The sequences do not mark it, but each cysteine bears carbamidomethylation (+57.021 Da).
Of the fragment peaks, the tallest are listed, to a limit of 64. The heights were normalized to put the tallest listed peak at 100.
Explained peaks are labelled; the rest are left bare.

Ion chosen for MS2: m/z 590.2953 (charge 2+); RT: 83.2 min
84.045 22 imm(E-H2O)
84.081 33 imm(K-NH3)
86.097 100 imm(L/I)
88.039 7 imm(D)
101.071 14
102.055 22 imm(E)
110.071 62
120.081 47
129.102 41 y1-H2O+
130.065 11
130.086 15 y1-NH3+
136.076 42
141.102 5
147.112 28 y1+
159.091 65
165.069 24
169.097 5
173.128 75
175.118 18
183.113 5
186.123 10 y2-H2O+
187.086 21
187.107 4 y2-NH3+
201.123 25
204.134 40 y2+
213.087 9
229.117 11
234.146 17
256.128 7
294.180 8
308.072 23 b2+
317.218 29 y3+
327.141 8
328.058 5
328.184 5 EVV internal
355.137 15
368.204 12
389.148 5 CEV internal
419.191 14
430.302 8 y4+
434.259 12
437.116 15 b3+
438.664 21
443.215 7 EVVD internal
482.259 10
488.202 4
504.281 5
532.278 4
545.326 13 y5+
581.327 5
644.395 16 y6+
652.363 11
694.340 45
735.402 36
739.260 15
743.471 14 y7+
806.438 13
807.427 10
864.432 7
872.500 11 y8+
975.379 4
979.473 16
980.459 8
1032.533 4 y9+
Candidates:
* M[Oxidation]CEVVDILGK (90%)
Chemical formula: C49H86N12O17S2
Intensity explained: 39%
Cleavages seen: 9 of 9
Protein: SCO1 (MEDL_19602, A0A8S3REI6)
Position in protein: 199-208
Taxon: Mytilus edulis

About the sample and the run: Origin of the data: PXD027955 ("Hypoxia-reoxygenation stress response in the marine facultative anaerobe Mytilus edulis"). Sample from Mytilus edulis. Recorded for this sample: material: digestive gland mitochondria; extract: phosphoprotein enrichment; treatment: normoxic control. Proteolysis was carried out with trypsin. The instrument in this experiment was Q Exactive.